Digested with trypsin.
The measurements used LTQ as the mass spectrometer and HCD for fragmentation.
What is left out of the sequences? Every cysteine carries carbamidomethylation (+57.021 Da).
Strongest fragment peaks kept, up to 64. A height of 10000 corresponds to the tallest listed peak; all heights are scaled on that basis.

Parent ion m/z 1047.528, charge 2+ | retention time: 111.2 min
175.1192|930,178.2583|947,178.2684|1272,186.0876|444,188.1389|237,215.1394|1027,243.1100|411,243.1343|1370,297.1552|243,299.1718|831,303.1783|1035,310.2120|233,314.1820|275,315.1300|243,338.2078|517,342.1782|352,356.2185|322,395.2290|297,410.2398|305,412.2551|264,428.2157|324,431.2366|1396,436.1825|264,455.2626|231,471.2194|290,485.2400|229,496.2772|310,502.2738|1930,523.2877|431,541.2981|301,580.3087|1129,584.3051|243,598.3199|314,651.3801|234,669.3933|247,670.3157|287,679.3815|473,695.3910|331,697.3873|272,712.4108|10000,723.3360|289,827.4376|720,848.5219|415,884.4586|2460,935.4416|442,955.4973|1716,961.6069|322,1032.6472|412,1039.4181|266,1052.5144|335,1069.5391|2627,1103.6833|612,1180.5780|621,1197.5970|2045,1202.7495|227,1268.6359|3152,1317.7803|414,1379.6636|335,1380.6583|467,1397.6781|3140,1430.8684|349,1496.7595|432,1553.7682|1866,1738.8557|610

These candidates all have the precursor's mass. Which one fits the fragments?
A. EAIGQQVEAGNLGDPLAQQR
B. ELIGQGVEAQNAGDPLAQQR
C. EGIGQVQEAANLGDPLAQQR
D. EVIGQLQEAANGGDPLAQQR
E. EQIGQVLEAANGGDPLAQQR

Best fit: B

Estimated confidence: fairly confident, 90%
Marked peaks:
175.12: y1
186.09: GQ internal
215.14: a2
243.11: QN internal
243.13: b2
299.17: IGQ internal
303.18: y2
338.21: b3-H2O
342.18: GQGV internal
356.22: b3
395.23: b4-H2O
410.24: PLAQ internal
412.26: LIGQ internal
428.22: VEAQ internal
431.24: y3
502.27: y4
523.29: b5-H2O
541.30: b5
580.31: b6-H2O
598.32: b6
669.39: a7
679.38: b7-H2O
695.39: y6-NH3
697.39: b7
712.41: y6
827.44: y7
884.46: y8
955.50: y9
1052.51: y10-NH3
1069.54: y10
1180.58: y11-NH3
1197.60: y11
1268.64: y12
1379.66: y13-H2O
1380.66: y13-NH3
1397.68: y13
1496.76: y14
1553.77: y15
1738.86: y17